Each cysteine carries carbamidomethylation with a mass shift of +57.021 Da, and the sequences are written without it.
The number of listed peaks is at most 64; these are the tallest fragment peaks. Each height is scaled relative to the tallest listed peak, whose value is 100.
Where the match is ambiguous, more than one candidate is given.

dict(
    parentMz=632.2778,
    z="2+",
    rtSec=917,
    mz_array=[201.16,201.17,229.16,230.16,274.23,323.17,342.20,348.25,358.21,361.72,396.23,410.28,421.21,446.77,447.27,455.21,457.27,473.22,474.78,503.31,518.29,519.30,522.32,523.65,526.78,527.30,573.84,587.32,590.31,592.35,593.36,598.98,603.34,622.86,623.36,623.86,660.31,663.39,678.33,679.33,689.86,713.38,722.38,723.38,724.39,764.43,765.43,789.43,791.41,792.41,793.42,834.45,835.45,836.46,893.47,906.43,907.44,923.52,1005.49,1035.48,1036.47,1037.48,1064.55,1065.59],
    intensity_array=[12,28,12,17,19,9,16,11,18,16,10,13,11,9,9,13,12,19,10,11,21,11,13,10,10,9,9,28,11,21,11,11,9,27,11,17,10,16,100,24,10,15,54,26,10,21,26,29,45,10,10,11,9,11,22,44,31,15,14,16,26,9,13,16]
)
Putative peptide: DLEDLCEDVR
Chance of being right: 0.99
Other candidates: none
Formula: C50H82N14O22S; Monoisotopic mass: 1262.5449 Da; Mass error: -3.0 ppm; Bond coverage: 6 of 9; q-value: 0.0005; Measured neutral mass: 1262.541 Da; Order taken from the database: D1-L2, E7-D8, V9-R10
Peak assignments: 678.33: y(5) | 791.41: y(6) | 906.43: y(7) | 907.44: y(7) isotope | 201.17: a(2) | 679.33: y(5) isotope | 518.29: y(4) | 274.23: y(2) | 473.22: b(4) | 358.21: b(3) | 1035.48: y(8) | 455.21: b(4)-H2O | 229.16: b(2) | 623.36: prec-H2O++ | 660.31: y(5)-H2O | 792.41: y(6) isotope | 396.23: y(6)++

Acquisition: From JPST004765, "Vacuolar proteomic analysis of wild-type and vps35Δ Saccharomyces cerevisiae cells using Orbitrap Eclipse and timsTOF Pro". Organism of origin: Saccharomyces cerevisiae. Sample details: strain: BY4741; material: isolated vacuoles; genotype: vps35 deletion; time: stationary phase. The enzyme used for digestion was trypsin. Fragment tolerance: 0.5 m/z.